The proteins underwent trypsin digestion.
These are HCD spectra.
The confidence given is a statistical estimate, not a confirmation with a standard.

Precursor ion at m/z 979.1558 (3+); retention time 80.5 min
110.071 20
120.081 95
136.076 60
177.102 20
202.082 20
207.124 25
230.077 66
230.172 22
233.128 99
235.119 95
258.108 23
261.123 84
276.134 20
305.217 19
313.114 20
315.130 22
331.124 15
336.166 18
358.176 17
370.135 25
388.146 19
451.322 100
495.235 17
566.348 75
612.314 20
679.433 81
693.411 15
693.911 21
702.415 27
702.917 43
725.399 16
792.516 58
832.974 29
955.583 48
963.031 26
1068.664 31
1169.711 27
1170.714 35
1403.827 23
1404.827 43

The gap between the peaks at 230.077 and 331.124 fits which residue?
The gap amounts to 101.047; the matching residue is threonine (T) at residue mass 101.048.

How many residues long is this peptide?
It has 22 residues.

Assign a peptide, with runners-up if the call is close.
NDTGFQEGYPYPYPHTLYLLDK[+304.2071]
Confidence: very strong

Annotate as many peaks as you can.
110.071 [imm. H], 120.081 [imm. F], 136.076 [imm. Y], 202.082 [a2], 207.124 [int(PH-28)], 230.077 [b2], 233.128 [int(YP-28)], 235.119 [int(PH)], 258.108 [int(QE)], 261.123 [int(YP)], 276.134 [int(FQ)], 305.217 [tag ion], 313.114 [b3-18], 315.130 [int(QEG)], 331.124 [b3], 336.166 [int(PHT)], 358.176 [int(PYP)], 370.135 [b4-18], 388.146 [b4], 451.322 [y1], 495.235 [int(PYPH)], 566.348 [y2], 612.314 [int(PHTLY)], 679.433 [y3], 693.411 [y9-18(2+)], 693.911 [y9-18(2+) 13C], 702.415 [y9(2+)], 702.917 [y9(2+) 13C], 725.399 [int(PHTLYL)], 792.516 [y4], 955.583 [y5], 1068.664 [y6], 1169.711 [y7], 1170.714 [y7 13C], 1403.827 [y9]

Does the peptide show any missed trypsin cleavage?
None were missed.

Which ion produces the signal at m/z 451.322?
m/z 451.322 is labelled y1, which refers to the last residue (K), charge 1+.

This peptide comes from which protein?
Large ribosomal subunit protein mL37 (MRPL37, Q9BZE1), residues 275 to 296.